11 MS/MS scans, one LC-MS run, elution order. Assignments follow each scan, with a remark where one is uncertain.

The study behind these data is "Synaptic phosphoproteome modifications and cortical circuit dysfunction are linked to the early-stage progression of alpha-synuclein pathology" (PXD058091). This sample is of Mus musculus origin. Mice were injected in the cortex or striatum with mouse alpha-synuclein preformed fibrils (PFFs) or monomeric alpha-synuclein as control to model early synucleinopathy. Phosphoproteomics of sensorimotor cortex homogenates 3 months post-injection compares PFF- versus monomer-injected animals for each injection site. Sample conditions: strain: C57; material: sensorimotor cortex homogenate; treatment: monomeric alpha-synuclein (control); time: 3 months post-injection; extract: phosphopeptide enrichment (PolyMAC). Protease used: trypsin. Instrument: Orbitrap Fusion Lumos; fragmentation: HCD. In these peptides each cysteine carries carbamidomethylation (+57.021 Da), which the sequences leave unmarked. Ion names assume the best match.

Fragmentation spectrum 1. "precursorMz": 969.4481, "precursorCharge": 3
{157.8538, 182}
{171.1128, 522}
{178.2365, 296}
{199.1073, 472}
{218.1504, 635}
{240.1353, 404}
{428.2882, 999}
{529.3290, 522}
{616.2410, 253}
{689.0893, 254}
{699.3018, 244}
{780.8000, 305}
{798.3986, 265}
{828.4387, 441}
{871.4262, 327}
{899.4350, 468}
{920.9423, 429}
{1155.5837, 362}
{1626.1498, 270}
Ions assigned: 428.29 [y4] | 218.15 [y2] | 171.11 [a2] | 529.33 [y5] | 199.11 [b2] | 899.44 [b8] | 828.44 [y8] | 1155.58 [y11] | 871.43 [y16-H3PO4(2+)] | 798.40 [b7]
Rank 1: TPEKLDNTPAS[+79.9663]PPRS[+79.9663]PTEPSDTPIAK (prob. 0.75) / TPEKLDNT[+79.9663]PASPPRS[+79.9663]PTEPSDTPIAK (prob. 0.05)
Taxon: Mus musculus

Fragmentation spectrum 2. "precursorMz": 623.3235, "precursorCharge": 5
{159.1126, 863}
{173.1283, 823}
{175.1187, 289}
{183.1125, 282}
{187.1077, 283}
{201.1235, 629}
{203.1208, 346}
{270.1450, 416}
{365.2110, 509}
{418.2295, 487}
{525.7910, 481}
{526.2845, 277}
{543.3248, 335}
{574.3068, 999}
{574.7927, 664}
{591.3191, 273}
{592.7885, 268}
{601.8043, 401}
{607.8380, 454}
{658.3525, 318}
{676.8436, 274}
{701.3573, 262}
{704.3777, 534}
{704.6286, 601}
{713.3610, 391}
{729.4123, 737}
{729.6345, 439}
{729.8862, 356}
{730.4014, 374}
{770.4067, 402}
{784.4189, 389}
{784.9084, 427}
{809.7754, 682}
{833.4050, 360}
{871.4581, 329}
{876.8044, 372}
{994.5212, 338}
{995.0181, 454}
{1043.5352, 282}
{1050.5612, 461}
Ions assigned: 173.13 [a2] | 729.41 [y7] | 201.12 [b2] | 365.21 [y7(2+)] | 418.23 [y4] | 1050.56 [y10] | 995.02 [y19-H3PO4(2+)+i] | 270.15 [b3-H2O] | 784.42 [y15-H3PO4(2+)] | 833.41 [y15(2+)] | 994.52 [y19-H3PO4(2+)] | 183.11 [b2-H2O]
Rank 1: VTSVSNPTIKPHSVPS[+79.9663]HTLPSHPLTPSSK (prob. 0.40) / VTSVSNPTIKPHSVPSHT[+79.9663]LPSHPLTPSSK (prob. 0.20)

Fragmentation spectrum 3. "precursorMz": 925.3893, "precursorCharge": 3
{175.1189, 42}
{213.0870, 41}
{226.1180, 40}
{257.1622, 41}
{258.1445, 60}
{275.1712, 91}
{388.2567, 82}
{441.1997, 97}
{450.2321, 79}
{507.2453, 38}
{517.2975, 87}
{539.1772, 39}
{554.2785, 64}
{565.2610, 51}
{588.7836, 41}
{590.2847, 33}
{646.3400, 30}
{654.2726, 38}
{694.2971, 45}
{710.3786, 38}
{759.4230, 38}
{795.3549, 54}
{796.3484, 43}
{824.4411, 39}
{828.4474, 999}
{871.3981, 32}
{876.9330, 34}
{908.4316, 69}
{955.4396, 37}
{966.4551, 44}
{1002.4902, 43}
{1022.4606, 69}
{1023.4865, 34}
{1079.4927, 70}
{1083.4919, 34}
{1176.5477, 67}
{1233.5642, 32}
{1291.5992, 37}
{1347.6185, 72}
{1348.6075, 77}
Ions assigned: 450.23 [y4] | 1347.62 [y15] | 1079.49 [y11] | 1022.46 [y10] | 908.43 [y8] | 1176.55 [y12] | 795.35 [y7] | 565.26 [y5] | 694.30 [y6] | 175.12 [y1] | 588.78 [y12(2+)] | 654.27 [b6-H3PO4] | 1233.56 [y13]
Rank 1: S[+79.9663]LSCHSVGSMDSVGGGPGGGLTEDSSTR (prob. 0.30) / SLSCHS[+79.9663]VGSMDSVGGGPGGGLTEDSSTR (prob. 0.20) / SLSCHSVGSMDS[+79.9663]VGGGPGGGLTEDSSTR (prob. 0.15) / SLSCHSVGS[+79.9663]MDSVGGGPGGGLTEDSSTR (prob. 0.10)

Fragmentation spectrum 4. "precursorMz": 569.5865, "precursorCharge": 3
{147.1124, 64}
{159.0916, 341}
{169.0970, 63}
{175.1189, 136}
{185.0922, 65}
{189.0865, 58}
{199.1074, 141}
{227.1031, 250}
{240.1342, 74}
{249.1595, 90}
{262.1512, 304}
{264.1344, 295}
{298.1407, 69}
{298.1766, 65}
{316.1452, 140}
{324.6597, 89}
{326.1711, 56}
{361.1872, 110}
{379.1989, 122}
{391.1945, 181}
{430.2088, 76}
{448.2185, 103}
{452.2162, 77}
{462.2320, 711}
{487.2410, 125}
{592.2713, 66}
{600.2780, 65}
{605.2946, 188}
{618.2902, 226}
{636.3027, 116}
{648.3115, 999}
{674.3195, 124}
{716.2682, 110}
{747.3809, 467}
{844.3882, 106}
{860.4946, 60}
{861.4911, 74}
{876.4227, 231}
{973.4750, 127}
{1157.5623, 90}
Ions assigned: 648.31 [y5] | 462.23 [y4] | 747.38 [y6] | 159.09 [imm(W)] | 262.15 [y2] | 227.10 [internal-PE] | 876.42 [y7] | 605.29 [internal-PPPSPE] | 391.19 [y3] | 199.11 [internal-PE-CO] | 316.15 [y5-NH3(2+)] | 175.12 [y1] | 973.48 [y8] | 487.24 [y8(2+)] | 379.20 [internal-PPPS] | 636.30 [b7-H3PO4] | 716.27 [b7-H2O] | 1157.56 [y10] | 324.66 [y5(2+)] | 452.22 [b5-H3PO4] | 185.09 [internal-PS] | 189.09 [b2] | 326.17 [internal-PEV]
Rank 1: STS[+79.9663]PPPSPEVWAESR (prob. 0.95)
PTMs: phosphorylation on S3 | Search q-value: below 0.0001 | Taxon: Mus musculus | Stretches of unproven order: S1-T2, S3-P5, P6-S7

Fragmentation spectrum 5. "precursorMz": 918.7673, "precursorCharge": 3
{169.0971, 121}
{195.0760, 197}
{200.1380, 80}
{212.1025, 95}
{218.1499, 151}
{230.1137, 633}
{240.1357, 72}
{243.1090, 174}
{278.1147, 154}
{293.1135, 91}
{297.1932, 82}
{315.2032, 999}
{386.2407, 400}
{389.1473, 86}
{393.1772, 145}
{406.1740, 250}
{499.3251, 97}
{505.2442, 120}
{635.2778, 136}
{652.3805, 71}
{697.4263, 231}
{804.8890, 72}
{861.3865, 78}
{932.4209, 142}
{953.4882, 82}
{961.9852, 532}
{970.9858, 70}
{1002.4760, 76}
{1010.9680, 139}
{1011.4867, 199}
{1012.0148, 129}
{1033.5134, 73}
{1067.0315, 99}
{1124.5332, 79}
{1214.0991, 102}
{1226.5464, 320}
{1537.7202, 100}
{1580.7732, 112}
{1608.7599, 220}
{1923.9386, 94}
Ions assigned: 315.20 [y3] | 230.11 [b2] | 961.99 [y18-H3PO4(2+)] | 386.24 [y4] | 406.17 [internal-QYN] | 697.43 [y7] | 243.11 [internal-NQ] | 278.11 [internal-YN] | 218.15 [y2] | 393.18 [b3] | 1010.97 [y18(2+)] | 635.28 [b5] | 169.10 [internal-AP] | 505.24 [internal-YNQV] | 1214.10 [y22-H3PO4(2+)] | 499.33 [y5] | 212.10 [b2-H2O] | 297.19 [y3-H2O] | 200.14 [y2-H2O] | 1124.53 [y20(2+)] | 240.14 [internal-APA]
Rank 1: TQYNQVPSEDFERAPQS[+79.9663]PTLAPAK (prob. 0.85) / TQYNQVPS[+79.9663]EDFERAPQSPTLAPAK (prob. 0.05)
PTMs: phosphorylation on S17 | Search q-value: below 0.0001 | Taxon: Mus musculus | Stretches of unproven order: T1-Q2, P7-S17, P18-T19, A23-K24

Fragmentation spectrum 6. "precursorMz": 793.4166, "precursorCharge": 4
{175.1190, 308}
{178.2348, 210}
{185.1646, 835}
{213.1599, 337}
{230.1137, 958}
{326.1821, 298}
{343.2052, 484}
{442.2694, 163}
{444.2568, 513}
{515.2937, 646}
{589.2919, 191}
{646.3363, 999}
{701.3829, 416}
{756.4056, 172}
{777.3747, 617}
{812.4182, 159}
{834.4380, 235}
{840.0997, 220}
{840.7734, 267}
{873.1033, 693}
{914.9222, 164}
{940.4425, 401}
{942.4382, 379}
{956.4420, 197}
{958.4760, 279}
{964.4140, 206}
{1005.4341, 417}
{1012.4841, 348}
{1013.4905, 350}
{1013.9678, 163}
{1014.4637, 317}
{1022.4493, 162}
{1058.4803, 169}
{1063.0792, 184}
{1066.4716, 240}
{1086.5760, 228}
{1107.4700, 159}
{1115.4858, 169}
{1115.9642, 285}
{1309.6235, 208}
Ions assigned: 185.16 [a2] | 701.38 [y6] | 213.16 [b2] | 958.48 [y8] | 1086.58 [y9] | 756.41 [y13(2+)] | 442.27 [b4] | 812.42 [y7-NH3]
Rank 1: VITQIPGATS[+79.9663]PGKVETPSLQKEQPQLSEK (prob. 0.40) / VITQIPGATSPGKVET[+79.9663]PSLQKEQPQLSEK (prob. 0.15) / VITQIPGAT[+79.9663]SPGKVETPSLQKEQPQLSEK (prob. 0.05)

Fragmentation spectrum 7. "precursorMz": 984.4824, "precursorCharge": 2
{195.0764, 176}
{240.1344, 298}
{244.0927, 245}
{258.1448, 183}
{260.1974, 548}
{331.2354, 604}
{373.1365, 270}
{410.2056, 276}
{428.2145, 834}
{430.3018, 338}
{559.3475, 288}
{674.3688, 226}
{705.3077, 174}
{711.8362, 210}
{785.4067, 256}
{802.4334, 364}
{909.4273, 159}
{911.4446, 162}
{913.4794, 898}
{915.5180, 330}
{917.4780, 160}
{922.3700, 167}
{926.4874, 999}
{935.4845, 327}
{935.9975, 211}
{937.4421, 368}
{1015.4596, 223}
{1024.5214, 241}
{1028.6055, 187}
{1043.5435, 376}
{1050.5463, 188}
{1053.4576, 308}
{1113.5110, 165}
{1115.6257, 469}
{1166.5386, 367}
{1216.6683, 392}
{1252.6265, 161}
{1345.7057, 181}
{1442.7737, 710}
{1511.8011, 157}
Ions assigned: 428.21 [b4-H3PO4] | 1442.77 [y13] | 331.24 [y3] | 260.20 [y2] | 1115.63 [y10] | 1216.67 [y11] | 1166.54 [b10] | 802.43 [y7] | 430.30 [y4] | 915.52 [y8] | 935.48 [prec-H3PO4(2+)] | 1053.46 [b9] | 240.13 [b2-H2O] | 559.35 [y5] | 373.14 [internal-QDE] | 785.41 [y7-NH3] | 244.09 [internal-QD] | 674.37 [y6] | 1028.61 [y9] | 258.14 [b2] | 1345.71 [y12] | 705.31 [b12(2+)] | 922.37 [b8-H2O] | 911.44 [b16(2+)] | 1511.80 [y14-H3PO4]
Rank 1: KETS[+79.9663]PETSLIQDEVALK (prob. 0.95) / KET[+79.9663]SPETSLIQDEVALK (prob. 0.05)
PTMs: phosphorylation on S4 | Taxon: Mus musculus | Stretches of unproven order: K1-E2, T3-S4

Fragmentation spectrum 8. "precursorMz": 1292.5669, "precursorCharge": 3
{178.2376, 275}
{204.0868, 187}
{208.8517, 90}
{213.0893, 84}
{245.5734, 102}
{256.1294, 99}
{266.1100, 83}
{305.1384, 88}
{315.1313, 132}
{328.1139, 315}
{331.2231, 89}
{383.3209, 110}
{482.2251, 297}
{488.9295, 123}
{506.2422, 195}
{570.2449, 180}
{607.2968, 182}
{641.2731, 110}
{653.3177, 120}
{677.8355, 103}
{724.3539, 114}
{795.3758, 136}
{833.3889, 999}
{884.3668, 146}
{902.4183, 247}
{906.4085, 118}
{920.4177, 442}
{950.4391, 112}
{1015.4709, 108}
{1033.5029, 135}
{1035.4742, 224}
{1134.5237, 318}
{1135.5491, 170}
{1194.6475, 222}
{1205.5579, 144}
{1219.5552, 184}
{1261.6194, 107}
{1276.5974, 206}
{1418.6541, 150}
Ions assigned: 833.39 [y7] | 920.42 [y8] | 1134.52 [b11] | 328.11 [internal-PDD] | 482.23 [b5] | 902.42 [y8-H2O] | 1035.47 [b10] | 1276.60 [b13] | 506.24 [y4] | 1219.56 [y11] | 607.30 [y5] | 1418.65 [y13] | 1205.56 [b12] | 1033.50 [y9] | 906.41 [b9] | 641.27 [internal-PDDLEA] | 256.13 [b3]
Rank 1: APSPEPPTEEVAAETNST[+79.9663]PDDLEAQDALSPETTEEK (prob. 0.60) / APSPEPPTEEVAAETNS[+79.9663]TPDDLEAQDALSPETTEEK (prob. 0.20) / APSPEPPTEEVAAET[+79.9663]NSTPDDLEAQDALSPETTEEK (prob. 0.10)
Taxon: Mus musculus

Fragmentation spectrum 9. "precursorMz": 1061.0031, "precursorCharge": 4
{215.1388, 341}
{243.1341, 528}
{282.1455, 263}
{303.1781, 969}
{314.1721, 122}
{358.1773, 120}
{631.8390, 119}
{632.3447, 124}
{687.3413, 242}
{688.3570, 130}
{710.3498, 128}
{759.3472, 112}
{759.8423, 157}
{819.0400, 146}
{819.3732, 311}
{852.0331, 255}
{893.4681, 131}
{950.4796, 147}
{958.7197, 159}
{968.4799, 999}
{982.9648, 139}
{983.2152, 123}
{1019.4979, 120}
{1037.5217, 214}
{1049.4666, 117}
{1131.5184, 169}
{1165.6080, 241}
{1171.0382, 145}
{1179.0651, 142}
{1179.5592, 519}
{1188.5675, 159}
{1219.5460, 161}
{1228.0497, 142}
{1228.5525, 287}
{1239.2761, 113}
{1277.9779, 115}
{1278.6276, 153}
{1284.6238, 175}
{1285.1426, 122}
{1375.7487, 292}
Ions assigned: 968.48 [y9] | 303.18 [y2] | 243.13 [b2] | 215.14 [a2] | 1228.55 [y22-H3PO4(2+)+i] | 282.15 [internal-PPS] | 687.34 [y6] | 759.84 [y13(2+)+i] | 950.48 [y9-H2O] | 1228.05 [y22-H3PO4(2+)] | 710.35 [y13-H3PO4(2+)] | 314.17 [b3] | 358.18 [internal-PPY] | 1049.47 [y19-H3PO4(2+)] | 759.35 [y13(2+)]
Rank 1: LEAPPSPSLGSGLGSKPLPPYPTEPSS[+79.9663]PERS[+79.9663]PPSPATDQR (prob. 0.25) / LEAPPSPSLGSGLGSKPLPPYPT[+79.9663]EPSSPERS[+79.9663]PPSPATDQR (prob. 0.15) / LEAPPSPSLGSGLGSKPLPPYPTEPS[+79.9663]SPERS[+79.9663]PPSPATDQR (prob. 0.05)

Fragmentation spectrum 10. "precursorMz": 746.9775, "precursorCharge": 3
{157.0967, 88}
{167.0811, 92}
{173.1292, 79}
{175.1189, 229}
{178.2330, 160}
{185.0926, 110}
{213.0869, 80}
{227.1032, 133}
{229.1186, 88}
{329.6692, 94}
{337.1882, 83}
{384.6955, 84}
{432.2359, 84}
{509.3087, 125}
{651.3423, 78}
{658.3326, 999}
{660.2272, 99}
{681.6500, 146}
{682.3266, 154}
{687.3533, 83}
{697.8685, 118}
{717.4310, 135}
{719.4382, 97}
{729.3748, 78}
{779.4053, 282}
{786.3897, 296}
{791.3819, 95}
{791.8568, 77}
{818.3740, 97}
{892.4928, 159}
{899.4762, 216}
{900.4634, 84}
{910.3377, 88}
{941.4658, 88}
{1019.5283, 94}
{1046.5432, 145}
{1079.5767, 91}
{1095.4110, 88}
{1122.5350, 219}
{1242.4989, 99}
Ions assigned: 658.33 [y5] | 786.39 [y6] | 175.12 [y1] | 899.48 [y7] | 1046.54 [y8] | 227.10 [internal-PE] | 660.23 [b6-H3PO4] | 329.67 [y5(2+)] | 1095.41 [b10-H3PO4] | 384.70 [y6-H2O(2+)] | 432.24 [y3] | 173.13 [a2]
Rank 1: LSDCS[+79.9663]DYSGQFLQPEAWR (prob. 0.35) / LS[+79.9663]DCSDYSGQFLQPEAWR (prob. 0.30) / LSDCSDYS[+79.9663]GQFLQPEAWR (prob. 0.20)
Taxon: Mus musculus

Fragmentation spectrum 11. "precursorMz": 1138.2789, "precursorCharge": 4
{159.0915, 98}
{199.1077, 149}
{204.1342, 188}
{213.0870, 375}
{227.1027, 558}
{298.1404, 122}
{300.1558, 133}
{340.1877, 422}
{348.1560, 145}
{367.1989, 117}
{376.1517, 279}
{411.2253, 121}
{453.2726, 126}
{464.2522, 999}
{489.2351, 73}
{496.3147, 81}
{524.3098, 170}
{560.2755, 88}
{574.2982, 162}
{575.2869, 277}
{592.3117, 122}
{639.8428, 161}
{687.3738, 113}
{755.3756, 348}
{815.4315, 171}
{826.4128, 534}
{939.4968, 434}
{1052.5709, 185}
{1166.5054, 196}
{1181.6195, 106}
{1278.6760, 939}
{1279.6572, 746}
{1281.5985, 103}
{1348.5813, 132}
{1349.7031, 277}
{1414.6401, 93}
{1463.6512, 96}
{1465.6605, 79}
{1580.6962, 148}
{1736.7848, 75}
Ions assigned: 464.25 [y4] | 1278.68 [y11] | 227.10 [internal-PE] | 826.41 [y7] | 939.50 [y8] | 340.19 [internal-PEI] | 213.09 [internal-PD] | 755.38 [y6] | 376.15 [internal-PDY] | 1349.70 [y12] | 575.29 [y5-NH3] | 1166.51 [b10] | 204.13 [y2] | 524.31 [internal-PEIIA] | 639.84 [y11(2+)] | 199.11 [internal-PE-CO] | 1580.70 [b13] | 300.16 [b3] | 1348.58 [b23-NH3(2+)] | 453.27 [internal-PEII] | 592.31 [y5] | 298.14 [internal-APE] | 411.23 [internal-IAPE] | 367.20 [y3] | 687.37 [internal-PEIIAY] | 1181.62 [y10] | 159.09 [imm(W)] | 560.28 [internal-PDYIA] | 1465.66 [b12] | 1736.78 [b15] | 489.24 [internal-PDYI]
Rank 1: IADFGMCKENIWDGVTTKTFCGT[+79.9663]PDYIAPEIIAYQPYGK (prob. 0.55) / IADFGMCKENIWDGVTTKT[+79.9663]FCGTPDYIAPEIIAYQPYGK (prob. 0.15) / IADFGMCKENIWDGVTT[+79.9663]KTFCGTPDYIAPEIIAYQPYGK (prob. 0.10) / IADFGMCKENIWDGVT[+79.9663]TKTFCGTPDYIAPEIIAYQPYGK (prob. 0.05)
Taxon: Mus musculus